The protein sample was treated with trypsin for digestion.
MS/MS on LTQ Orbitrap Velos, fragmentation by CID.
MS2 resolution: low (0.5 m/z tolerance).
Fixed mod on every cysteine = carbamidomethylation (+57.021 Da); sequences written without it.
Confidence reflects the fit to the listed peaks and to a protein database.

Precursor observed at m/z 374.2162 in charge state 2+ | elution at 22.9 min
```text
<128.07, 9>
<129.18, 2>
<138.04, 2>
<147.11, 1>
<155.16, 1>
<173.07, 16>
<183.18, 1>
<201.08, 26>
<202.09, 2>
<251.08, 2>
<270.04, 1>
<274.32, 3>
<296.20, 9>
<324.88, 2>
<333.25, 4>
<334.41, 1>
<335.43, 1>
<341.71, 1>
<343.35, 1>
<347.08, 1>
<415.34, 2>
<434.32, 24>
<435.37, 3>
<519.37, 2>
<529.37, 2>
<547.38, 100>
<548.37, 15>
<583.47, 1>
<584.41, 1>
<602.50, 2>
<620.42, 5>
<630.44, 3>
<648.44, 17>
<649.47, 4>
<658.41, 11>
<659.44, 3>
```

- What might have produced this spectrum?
  VTITADK [confident, 99%]

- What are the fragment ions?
  173.07 (a2), 201.08 (b2), 274.32 (y5++), 296.20 (b3-H2O), 333.25 (y3), 434.32 (y4), 435.37 (y4 isotope), 547.38 (y5), 548.37 (y5 isotope), 630.44 (y6-H2O), 648.44 (y6), 649.47 (y6 isotope)